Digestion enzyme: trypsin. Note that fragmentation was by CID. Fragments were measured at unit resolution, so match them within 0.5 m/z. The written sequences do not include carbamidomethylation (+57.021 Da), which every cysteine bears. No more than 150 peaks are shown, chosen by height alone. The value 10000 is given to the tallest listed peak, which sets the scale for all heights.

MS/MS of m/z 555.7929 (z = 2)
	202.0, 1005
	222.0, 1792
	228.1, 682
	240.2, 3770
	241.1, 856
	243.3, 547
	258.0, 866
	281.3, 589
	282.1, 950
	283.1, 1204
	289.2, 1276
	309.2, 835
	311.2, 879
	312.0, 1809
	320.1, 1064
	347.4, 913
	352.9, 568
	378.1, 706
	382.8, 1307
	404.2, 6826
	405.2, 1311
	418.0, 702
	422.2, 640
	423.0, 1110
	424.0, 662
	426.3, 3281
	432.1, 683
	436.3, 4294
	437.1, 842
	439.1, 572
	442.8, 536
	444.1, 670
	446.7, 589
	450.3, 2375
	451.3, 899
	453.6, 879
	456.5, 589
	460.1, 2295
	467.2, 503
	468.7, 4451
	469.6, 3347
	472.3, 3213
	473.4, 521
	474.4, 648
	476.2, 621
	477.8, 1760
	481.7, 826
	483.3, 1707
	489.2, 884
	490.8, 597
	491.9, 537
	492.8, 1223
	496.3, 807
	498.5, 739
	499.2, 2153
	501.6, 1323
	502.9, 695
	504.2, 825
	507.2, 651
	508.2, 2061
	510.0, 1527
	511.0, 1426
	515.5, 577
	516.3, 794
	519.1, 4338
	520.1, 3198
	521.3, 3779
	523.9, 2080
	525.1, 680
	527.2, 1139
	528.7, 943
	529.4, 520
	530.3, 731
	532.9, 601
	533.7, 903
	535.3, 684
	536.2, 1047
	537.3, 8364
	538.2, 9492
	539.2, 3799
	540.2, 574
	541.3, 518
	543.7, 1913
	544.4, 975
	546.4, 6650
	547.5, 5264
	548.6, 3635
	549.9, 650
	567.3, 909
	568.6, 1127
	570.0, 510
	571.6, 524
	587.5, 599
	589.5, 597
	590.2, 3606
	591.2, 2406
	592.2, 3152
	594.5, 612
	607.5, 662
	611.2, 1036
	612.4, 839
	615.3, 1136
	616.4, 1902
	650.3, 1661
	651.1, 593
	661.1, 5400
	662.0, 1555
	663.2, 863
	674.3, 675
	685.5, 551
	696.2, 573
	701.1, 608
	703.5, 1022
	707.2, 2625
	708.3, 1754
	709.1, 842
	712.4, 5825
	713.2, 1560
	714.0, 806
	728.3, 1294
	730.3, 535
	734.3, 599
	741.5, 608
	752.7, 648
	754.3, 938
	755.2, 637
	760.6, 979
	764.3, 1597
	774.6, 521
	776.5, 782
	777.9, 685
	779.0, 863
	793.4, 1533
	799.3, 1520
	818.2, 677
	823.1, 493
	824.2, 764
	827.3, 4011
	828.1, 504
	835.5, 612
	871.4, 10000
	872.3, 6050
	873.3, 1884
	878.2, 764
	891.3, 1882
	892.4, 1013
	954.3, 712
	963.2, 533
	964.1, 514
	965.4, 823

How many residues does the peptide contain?
It has 11 residues.

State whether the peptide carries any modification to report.
Yes, report cyclisation to pyroglutamate on the N-terminus.

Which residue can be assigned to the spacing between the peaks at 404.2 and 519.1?
It works out to 114.9, which fits aspartate (D) (residue mass 115.0).

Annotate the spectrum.
b2-H2O (222.0), b2 (240.2), a3 (309.2), b3-NH3 (320.1), y4 (404.2), y4 isotope (405.2), a4 (422.2), b4-H2O (432.1), y9 2+ (436.3), b4 (450.3), b4 isotope (451.3), b5-NH3 (504.2), y5 (519.1), b5 (521.3), prec-H2O 2+ (546.4), y6 (590.2), b6 (592.2), y7 (661.1), y7 isotope (662.0), b7 (707.2), b9 (835.5), y9 (871.4), y9 isotope (872.3)

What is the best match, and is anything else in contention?
[-17.0265]-QKPLAADAGEK
Assignment confidence: 0.99

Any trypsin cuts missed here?
No.